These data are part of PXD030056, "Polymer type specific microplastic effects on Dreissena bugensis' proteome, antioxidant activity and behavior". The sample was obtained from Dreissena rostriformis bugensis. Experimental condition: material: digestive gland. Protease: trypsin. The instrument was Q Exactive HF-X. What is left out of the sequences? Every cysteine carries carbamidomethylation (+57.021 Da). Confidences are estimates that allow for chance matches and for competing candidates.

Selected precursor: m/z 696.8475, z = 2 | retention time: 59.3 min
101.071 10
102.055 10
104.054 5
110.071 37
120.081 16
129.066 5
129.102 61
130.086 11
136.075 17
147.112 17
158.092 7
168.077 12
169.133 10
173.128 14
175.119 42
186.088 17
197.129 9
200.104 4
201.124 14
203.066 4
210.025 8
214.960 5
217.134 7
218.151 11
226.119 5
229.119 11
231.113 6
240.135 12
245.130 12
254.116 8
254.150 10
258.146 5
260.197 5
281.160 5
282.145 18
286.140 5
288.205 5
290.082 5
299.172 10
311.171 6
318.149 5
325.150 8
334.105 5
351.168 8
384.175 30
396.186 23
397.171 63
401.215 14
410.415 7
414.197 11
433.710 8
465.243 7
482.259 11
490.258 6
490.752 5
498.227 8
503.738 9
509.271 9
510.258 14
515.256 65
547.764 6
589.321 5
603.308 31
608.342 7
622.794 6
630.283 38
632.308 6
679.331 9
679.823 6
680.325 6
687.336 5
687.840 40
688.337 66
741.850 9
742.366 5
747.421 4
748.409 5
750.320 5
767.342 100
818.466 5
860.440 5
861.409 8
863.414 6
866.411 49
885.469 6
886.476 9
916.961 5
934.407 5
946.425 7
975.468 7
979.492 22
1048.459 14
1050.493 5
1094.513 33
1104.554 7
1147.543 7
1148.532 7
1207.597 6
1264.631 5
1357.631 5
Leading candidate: QGIDLVHDNPER
Posterior probability: 99%
Alternatives: n/a
Modified residues: none | Matched intensity: 61% | Protein match: Tektin (DPMN_034403, A0A9D4M8L3) | Protein positions: 224-235 | Order not shown by the fragments: P10-E11
Fragment ions:
101.071	a1+
102.055	imm E
110.071	imm H
158.092	a2+
168.077	b2-H2O+
175.119	y1+
186.088	b2+
201.124	int. ID-CO
229.119	int. ID
281.160	b3-H2O+
282.145	b3-NH3+
286.140	int. GID
299.172	b3+
384.175	y6++
396.186	b4-H2O+
397.171	b4-NH3+
401.215	y3+
414.197	b4+
433.710	y7++
465.243	int. DLVH
490.258	y8++
498.227	y4-NH3+
509.271	b5-H2O+
510.258	b5-NH3+
515.256	y4+
547.764	y9++
608.342	b6-H2O+
630.283	y5+
687.840	precursor-H2O++
688.337	precursor-NH3++
750.320	y6-NH3+
767.342	y6+
861.409	b8-NH3+
866.411	y7+
979.492	y8+
1094.513	y9+
1207.597	y10+
1264.631	y11+